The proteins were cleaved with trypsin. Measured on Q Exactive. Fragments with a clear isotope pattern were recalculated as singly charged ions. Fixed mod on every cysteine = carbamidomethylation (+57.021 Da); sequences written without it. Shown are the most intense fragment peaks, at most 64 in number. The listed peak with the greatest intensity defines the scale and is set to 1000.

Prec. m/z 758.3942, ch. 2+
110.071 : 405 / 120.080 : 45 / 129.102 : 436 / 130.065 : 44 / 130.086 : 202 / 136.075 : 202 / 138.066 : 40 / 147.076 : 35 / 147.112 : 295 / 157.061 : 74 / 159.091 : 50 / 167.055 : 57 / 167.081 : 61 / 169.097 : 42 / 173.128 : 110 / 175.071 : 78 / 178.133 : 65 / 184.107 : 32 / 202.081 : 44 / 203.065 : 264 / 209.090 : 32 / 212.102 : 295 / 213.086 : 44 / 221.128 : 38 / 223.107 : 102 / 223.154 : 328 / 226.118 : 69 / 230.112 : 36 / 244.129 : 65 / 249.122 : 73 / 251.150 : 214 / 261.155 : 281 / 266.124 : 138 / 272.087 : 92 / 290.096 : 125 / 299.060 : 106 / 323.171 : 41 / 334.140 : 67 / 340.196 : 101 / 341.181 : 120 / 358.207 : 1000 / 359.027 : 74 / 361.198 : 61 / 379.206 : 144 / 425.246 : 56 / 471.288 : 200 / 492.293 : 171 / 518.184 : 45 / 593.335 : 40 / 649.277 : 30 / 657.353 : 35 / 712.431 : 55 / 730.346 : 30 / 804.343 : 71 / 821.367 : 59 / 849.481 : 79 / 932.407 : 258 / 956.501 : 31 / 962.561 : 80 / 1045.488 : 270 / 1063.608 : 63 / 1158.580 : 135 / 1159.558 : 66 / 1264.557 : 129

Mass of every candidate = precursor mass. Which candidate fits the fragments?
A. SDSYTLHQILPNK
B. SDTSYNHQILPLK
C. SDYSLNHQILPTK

A, that is, SDSYTLHQILPNK. b and y ions with a match: 16 for A, 5 for B and 4 for C.

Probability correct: 0.99
Fragment assignments: 147.112 [y1] | 261.155 [y2] | 358.207 [y3] | 471.288 [y4] | 712.431 [y6] | 849.481 [y7] | 425.246 [y7++] | 962.561 [y8] | 1063.608 [y9] | 657.353 [y11++] | 203.065 [b2] | 290.096 [b3] | 804.343 [b7] | 932.407 [b8] | 1045.488 [b9] | 1158.580 [b10] | 129.102 [y1-H2O] | 130.086 [y1-NH3] | 244.129 [y2-NH3] | 340.196 [y3-H2O] | 341.181 [y3-NH3] | 272.087 [b3-H2O] | 649.277 [b6-H2O] | 175.071 [a2] | 184.107 [int(PN-CO)] | 212.102 [int(PN)] | 223.154 [int(LH-CO)] | 251.150 [int(LH)] | 266.124 [int(HQ)] | 379.206 [int(LHQ)] | 492.293 [int(LHQI)] | 110.071 [imm H] | 136.075 [imm Y]